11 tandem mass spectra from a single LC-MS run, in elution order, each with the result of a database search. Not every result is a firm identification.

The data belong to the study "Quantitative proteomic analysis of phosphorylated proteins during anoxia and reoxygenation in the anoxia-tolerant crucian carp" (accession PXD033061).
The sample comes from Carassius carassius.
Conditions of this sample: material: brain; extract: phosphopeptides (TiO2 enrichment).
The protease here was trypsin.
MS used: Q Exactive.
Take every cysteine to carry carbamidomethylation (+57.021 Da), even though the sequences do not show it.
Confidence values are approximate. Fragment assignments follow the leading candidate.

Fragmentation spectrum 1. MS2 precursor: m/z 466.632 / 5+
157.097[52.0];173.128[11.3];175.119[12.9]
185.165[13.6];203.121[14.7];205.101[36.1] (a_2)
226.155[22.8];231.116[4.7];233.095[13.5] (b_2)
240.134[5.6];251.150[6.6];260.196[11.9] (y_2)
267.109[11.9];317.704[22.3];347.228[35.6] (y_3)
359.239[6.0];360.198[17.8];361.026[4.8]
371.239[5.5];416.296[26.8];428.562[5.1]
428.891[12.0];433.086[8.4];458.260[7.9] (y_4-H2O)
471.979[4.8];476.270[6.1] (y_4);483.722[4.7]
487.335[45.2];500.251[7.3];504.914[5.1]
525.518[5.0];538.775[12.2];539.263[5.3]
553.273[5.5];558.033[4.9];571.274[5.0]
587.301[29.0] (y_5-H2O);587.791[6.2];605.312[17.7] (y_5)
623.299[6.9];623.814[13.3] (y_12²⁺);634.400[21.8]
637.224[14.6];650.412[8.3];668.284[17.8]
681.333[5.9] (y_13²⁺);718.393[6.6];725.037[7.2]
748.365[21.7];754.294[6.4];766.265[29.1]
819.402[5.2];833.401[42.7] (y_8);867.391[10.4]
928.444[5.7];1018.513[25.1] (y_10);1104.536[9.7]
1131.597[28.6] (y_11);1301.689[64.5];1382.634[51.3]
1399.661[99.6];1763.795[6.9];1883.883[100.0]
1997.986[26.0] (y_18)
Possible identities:
- TMVIHEKEDDLGKGGNEESLK, 99%

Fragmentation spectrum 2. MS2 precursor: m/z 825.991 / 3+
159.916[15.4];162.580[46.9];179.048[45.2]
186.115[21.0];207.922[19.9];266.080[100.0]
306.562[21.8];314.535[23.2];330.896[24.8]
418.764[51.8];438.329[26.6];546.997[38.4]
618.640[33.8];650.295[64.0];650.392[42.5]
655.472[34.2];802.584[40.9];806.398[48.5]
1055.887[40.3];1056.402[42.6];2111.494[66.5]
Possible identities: no confident match

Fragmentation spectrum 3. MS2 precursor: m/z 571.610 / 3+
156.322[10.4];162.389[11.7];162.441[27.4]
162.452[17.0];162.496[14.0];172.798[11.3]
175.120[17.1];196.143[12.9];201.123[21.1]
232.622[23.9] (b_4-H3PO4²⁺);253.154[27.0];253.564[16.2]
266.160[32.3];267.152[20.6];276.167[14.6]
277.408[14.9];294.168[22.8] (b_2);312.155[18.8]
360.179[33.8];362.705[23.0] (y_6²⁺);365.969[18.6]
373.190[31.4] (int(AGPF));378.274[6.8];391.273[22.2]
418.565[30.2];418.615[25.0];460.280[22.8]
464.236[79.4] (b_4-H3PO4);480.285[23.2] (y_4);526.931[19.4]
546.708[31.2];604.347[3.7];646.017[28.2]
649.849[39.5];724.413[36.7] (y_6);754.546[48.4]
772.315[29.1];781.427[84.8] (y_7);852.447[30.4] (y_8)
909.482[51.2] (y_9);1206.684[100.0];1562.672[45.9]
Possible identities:
- RHTS[Phospho]LEGAGPFFSVK, 55%
- RHT[Phospho]SLEGAGPFFSVK, 45%
Localization is not certain.

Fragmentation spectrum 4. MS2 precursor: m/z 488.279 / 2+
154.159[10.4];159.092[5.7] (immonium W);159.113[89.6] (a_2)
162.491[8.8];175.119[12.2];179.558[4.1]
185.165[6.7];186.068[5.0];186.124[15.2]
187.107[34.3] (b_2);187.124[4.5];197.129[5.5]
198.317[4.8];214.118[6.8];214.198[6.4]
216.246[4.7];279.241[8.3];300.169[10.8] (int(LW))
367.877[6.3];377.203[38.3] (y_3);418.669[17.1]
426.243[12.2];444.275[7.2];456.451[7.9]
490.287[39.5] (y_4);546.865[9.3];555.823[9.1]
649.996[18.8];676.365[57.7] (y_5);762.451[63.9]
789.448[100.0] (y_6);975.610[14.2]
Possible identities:
- SVLWLTEK, 85%

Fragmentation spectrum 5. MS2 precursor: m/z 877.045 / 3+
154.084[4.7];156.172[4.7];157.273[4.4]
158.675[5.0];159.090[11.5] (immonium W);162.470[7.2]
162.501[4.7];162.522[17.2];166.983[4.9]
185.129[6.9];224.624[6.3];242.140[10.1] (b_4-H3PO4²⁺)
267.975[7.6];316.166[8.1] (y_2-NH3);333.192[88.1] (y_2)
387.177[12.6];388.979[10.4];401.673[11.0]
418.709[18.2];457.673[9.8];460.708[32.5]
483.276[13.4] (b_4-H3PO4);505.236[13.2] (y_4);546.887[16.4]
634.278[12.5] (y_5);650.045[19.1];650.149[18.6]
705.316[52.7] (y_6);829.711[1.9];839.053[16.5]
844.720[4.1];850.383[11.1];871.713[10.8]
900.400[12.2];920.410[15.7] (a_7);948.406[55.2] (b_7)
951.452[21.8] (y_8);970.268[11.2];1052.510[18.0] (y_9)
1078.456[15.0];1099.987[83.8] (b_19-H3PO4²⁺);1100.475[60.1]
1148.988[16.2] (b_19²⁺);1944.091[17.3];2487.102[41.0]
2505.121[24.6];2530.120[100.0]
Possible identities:
- RRTS[Phospho]GYFPENCETFVAEGDWK, 55%
- RRT[Phospho]SGYFPENCETFVAEGDWK, 30%
Localization is not certain.

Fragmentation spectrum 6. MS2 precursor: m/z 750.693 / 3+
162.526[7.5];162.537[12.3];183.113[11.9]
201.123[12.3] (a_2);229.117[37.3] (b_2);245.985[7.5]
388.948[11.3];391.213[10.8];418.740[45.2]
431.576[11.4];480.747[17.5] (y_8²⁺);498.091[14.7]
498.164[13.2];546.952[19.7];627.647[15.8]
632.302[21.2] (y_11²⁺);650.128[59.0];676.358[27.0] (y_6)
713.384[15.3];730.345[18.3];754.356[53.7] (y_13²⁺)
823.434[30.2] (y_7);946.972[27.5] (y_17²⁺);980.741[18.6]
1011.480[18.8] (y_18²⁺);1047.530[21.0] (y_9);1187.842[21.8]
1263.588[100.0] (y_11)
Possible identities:
- LDETGNLMISESHFASETIR, 90%

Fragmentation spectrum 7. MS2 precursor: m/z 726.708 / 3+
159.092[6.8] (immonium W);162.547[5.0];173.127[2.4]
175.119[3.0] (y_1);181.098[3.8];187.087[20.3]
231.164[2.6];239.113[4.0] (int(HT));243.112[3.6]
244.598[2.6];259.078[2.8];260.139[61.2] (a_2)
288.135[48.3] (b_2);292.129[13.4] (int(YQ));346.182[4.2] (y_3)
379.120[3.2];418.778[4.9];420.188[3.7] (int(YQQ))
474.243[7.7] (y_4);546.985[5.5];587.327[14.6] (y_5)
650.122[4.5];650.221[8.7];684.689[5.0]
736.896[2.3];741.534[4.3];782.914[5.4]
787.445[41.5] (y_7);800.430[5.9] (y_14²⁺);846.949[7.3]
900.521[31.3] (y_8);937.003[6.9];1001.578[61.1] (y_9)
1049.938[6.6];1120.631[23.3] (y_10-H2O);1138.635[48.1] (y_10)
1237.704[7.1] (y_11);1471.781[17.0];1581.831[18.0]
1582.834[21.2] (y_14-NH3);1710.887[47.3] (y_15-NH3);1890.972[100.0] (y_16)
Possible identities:
- TWYQQFSVHTLSLIQGNR, 99%

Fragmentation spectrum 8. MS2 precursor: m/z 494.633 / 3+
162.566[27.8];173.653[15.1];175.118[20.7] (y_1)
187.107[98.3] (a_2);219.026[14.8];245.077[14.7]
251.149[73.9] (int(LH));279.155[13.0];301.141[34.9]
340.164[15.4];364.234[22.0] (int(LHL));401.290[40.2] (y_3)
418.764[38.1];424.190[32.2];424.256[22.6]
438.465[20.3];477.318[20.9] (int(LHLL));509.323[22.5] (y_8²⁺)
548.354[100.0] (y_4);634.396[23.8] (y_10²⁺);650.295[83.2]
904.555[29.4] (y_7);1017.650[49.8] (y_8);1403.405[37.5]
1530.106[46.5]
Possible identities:
- DVLHLLDKFLIR, 95%

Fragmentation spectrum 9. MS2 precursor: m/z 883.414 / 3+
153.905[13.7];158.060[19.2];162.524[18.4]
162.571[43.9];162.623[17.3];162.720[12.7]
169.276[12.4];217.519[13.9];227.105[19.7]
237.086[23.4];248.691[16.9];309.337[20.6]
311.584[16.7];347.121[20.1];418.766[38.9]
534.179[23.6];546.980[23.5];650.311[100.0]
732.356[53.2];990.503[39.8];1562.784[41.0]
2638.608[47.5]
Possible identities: no confident match

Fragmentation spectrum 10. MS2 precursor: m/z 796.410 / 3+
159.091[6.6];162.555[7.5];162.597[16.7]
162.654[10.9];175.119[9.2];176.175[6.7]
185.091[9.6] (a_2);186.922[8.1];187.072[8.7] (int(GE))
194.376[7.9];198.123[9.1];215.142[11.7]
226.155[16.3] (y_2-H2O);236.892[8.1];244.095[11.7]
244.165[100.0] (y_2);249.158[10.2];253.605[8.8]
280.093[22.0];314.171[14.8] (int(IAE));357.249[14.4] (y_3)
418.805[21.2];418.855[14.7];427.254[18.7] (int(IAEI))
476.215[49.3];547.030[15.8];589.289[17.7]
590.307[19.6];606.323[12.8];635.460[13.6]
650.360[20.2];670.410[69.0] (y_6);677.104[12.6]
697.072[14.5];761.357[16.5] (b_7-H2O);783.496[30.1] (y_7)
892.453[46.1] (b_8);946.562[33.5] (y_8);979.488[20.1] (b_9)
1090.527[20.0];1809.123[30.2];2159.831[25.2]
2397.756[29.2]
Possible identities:
- DPVTHTQLSEFGEYIAEILPK, 90%

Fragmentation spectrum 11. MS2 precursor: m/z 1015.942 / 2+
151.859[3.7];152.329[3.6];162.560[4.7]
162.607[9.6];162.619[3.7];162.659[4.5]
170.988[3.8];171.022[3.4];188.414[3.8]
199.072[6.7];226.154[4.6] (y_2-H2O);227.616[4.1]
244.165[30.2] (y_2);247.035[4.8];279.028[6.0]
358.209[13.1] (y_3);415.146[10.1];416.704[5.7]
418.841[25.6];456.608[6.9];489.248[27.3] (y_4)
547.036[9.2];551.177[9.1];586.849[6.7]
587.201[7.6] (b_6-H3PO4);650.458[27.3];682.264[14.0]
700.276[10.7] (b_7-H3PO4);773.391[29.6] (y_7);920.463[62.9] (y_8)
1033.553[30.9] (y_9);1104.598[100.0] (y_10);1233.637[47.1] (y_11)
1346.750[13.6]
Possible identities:
- GDSET[Phospho]DLEALFNAVMNPK, 70%
- GDS[Phospho]ETDLEALFNAVMNPK, 25%
Localization is not certain.